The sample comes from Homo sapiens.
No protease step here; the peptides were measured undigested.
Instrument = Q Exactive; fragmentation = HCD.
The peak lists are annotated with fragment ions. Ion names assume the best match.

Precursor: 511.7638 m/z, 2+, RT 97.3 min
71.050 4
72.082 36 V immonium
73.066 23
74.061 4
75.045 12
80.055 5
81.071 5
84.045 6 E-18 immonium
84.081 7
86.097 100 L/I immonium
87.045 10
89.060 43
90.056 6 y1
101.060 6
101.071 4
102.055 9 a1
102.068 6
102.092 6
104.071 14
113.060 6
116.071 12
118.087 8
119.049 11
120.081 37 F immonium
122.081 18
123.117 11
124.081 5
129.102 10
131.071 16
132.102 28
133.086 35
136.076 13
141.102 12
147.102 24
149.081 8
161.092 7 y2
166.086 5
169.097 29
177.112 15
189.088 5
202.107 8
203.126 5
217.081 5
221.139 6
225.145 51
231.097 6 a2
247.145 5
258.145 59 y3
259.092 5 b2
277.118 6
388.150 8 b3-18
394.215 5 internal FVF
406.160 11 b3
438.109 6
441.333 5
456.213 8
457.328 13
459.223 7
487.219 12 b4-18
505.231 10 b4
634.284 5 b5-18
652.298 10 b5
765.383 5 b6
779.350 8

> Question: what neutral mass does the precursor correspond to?
Taking the proton mass 1.00728 off the m/z and then multiplying by 2 gives 1021.513 Da.

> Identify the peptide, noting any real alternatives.
EEFVFIPAA 99%

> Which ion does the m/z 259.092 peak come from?
m/z 259.092 is labelled b2, which refers to the first 2 residues (EE), charge 1+.

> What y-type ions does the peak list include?
y1, y2 and y3.

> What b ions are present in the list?
b2, b3, b4, b5 and b6.